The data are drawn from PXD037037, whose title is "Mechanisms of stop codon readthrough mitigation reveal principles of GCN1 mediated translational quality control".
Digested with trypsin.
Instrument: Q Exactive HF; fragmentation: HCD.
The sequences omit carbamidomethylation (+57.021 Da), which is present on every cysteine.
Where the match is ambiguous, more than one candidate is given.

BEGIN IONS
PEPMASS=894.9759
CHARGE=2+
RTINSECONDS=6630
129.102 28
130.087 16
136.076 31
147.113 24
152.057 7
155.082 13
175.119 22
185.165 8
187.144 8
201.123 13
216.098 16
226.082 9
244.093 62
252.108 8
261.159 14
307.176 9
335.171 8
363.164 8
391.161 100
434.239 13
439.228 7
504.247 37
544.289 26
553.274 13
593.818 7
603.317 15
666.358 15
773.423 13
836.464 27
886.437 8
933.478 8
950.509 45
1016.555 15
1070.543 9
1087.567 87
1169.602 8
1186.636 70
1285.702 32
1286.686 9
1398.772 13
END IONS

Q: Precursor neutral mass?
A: Subtract 1.00728 from the m/z and multiply the result by 2: 1787.937 Da.

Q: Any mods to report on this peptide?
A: No.

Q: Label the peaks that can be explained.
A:
y1+	175.119
y4+	553.274
y5+	666.358
y7+	836.464
y8+	950.509
y9+	1087.567
y9++	544.289
y10+	1186.636
y10++	593.818
y11+	1285.702
b2+	244.093
b3+	391.161
b4+	504.247
b5+	603.317
y8-NH3+	933.478
y9-NH3+	1070.543
y10-NH3+	1169.602
b2-H2O+	226.082
a2+	216.098
a3+	363.164
int(HN)	252.108
int(FL)	261.159
immonium Y	136.076

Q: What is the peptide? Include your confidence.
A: NEFLVVHNGIITNYR
Probability correct: 0.99
Could also be: n/a

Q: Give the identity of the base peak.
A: The signal at m/z 391.161 is annotated b3+: the first 3 residues (NEF), charge 1+.

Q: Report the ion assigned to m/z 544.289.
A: The peak at m/z 544.289 comes from y9++, that is, the last 9 residues (HNGIITNYR), charge 2+.

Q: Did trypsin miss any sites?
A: No.